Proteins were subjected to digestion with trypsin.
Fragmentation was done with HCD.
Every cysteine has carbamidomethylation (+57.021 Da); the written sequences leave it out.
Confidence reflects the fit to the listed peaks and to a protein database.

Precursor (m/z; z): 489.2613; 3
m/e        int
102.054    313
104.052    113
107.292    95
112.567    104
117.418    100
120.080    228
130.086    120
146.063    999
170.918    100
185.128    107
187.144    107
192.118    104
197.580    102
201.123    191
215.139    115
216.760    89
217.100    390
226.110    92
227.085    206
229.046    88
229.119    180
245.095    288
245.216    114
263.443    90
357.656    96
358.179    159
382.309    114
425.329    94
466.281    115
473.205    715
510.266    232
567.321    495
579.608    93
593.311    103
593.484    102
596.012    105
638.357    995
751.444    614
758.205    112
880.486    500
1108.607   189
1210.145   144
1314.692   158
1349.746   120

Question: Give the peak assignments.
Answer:
| m/z | ion |
|---|---|
| 466.281 | y3+ +YRK |
| 567.321 | y4+ +T |
| 638.357 | y5+ +A |
| 751.444 | y6+ +I |
| 880.486 | y7+ +E |
| 1108.607 | y9+ +DI |
| 245.095 | b2+ +[Acetyl]-MA |
| 358.179 | b3+ +L |
| 473.205 | b4+ +D |
| 130.086 | y1-NH3+ |
| 227.085 | b2-H2O+ |
| 146.063 | a1+ |
| 217.100 | a2+ |
| 185.128 | AL internal |
| 201.123 | LD-CO internal |
| 229.119 | LD internal |
| 102.054 | E immonium |
| 104.052 | M immonium |

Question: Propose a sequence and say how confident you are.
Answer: [Acetyl]-MALDIEIATYRK
Confidence: very high